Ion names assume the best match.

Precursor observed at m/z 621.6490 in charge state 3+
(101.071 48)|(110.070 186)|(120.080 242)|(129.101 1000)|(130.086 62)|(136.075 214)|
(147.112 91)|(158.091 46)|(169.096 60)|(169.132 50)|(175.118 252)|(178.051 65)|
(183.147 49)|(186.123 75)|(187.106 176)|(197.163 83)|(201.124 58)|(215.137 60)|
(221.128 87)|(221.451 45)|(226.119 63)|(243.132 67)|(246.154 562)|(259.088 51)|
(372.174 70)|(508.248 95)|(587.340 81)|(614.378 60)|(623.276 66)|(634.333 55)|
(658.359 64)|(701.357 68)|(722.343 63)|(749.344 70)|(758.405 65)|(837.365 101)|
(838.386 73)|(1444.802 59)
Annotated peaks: {"246.15": "y_2", "175.12": "y_1", "120.08": "F immonium", "837.37": "y_7", "508.25": "y_4", "372.17": "int. LEE", "623.28": "y_5", "722.34": "y_6", "169.13": "b_3-H2O^2+", "158.09": "y_1-NH3"}
Likeliest peptide: KILEEVEGKDVDFDAR
Chance of being right: 90%
Modified residues: none
Calculated mass: 1861.9422 Da
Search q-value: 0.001
From protein: Sugar transporter (SCO5578, Q9ZBQ1)
Protein's organism: Streptomyces coelicolor
Precursor neutral mass: 1861.925 Da
Residues whose order the peaks leave open: K1-K9, F13-D14

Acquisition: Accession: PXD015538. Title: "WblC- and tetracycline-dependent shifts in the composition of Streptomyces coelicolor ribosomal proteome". The sample material stems from Streptomyces coelicolor A3(2). Recorded for this sample: strain: A3(2); material: 70S ribosome fraction; genotype: wblC deletion mutant; treatment: tetracycline; dose: 0.25 µg/ml; time: 2 h. Protein digestion was performed with trypsin. Instrument: Q Exactive (fragmentation by HCD).